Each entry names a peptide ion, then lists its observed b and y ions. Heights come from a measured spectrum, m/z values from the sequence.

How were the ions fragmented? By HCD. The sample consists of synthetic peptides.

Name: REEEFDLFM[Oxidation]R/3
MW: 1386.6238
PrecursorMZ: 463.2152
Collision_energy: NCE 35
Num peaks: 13
175.119 19 y1
235.115 6 y3^2
286.151 11 b2
291.657 3 y4^2
322.154 20 y2
415.194 35 b3
469.223 57 y3
544.236 100 b4
582.307 21 y4
691.305 17 b5
697.334 17 y5
806.332 76 b6
919.416 3 b7

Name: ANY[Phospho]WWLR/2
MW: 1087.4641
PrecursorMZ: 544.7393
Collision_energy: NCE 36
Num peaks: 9
175.119 85 y1
186.087 48 b2
288.203 67 y2
429.117 43 b3
474.282 100 y3
615.196 4 b4
660.362 89 y4
903.391 86 y5
1017.434 15 y6

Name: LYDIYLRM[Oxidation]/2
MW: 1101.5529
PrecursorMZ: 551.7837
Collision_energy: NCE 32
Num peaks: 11
166.053 14 y1
277.155 21 b2
322.154 7 y2
392.182 40 b3
435.238 14 y3
505.266 3 b4
598.302 47 y4
711.386 29 y5
826.413 100 y6
937.514 3 b7
989.476 25 y7

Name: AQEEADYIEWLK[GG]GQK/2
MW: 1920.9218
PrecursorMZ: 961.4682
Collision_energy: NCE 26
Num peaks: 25
147.113 8 y1
200.103 46 b2
329.146 30 b3
332.193 57 y3
458.188 23 b4
529.225 12 b5
574.331 53 y4
644.252 26 b6
687.415 37 y5
797.399 9 y12^2
807.316 28 b7
861.920 41 y13^2
873.494 68 y6
920.400 27 b8
1002.537 100 y7
1049.442 22 b9
1115.621 58 y8
1235.521 11 b10
1278.684 52 y9
1348.606 15 b11
1393.711 49 y10
1464.748 47 y11
1590.743 7 b12
1593.791 15 y12
1722.833 16 y13

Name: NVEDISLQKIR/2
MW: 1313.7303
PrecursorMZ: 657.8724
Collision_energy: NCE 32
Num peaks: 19
175.119 11 y1
214.119 52 b2
288.203 10 y2
343.161 14 b3
372.740 4 y6^2
416.298 10 y3
429.282 7 y7^2
458.188 24 b4
486.795 6 y8^2
544.357 16 y4
551.317 29 y9^2
571.272 4 b5
600.851 13 y10^2
657.441 14 y5
744.473 70 y6
857.557 34 y7
972.584 52 y8
1101.626 100 y9
1140.626 1 b10